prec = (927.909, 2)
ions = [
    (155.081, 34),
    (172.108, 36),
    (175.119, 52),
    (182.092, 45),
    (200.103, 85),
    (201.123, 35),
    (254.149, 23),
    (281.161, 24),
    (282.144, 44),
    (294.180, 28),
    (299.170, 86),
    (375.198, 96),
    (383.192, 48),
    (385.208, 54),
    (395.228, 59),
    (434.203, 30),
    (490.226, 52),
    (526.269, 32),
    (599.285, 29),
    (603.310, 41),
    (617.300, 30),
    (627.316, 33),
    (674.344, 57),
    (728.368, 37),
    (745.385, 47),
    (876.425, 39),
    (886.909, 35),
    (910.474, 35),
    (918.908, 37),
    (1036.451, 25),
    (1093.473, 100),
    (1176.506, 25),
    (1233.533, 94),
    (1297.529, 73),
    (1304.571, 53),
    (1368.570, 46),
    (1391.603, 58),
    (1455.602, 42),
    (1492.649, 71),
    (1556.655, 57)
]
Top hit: QAVTSAGM[+15.9949]GC[+57.0215]MAALDAER (near certain)
Molecular formula: C72H123N23O28S3; Calculated monoisotopic mass: 1853.8070 Da; Explained intensity: 76%; Protein match: Thioredoxin reductase (trxB, Q5LUZ9); Protein's organism: Ruegeria pomeroyi
Interpreted peaks: 172.108 -> a2, 175.119 -> y1, 182.092 -> b2-H2O, 200.103 -> b2, 201.123 -> int VT, 281.161 -> b3-H2O, 282.144 -> b3-NH3, 299.170 -> b3, 375.198 -> y3, 383.192 -> b4-NH3, 490.226 -> y4, 603.310 -> y5, 674.344 -> y6, 745.385 -> y7, 876.425 -> y8, 918.908 -> precursor-H2O^2+, 1036.451 -> y9, 1093.473 -> y10, 1176.506 -> y11-CH4SO, 1233.533 -> y12-CH4SO, 1297.529 -> y12, 1304.571 -> y13-CH4SO, 1368.570 -> y13, 1391.603 -> y14-CH4SO, 1455.602 -> y14, 1492.649 -> y15-CH4SO, 1556.655 -> y15

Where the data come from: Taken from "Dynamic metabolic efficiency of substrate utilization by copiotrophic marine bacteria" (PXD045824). Organisms in this study: Alteromonas macleodii and Ruegeria pomeroyi DSS-3. Experimental condition: strain: DSS-3; material: cells; medium: acetate. Proteins were subjected to digestion with trypsin. Run on Orbitrap Fusion.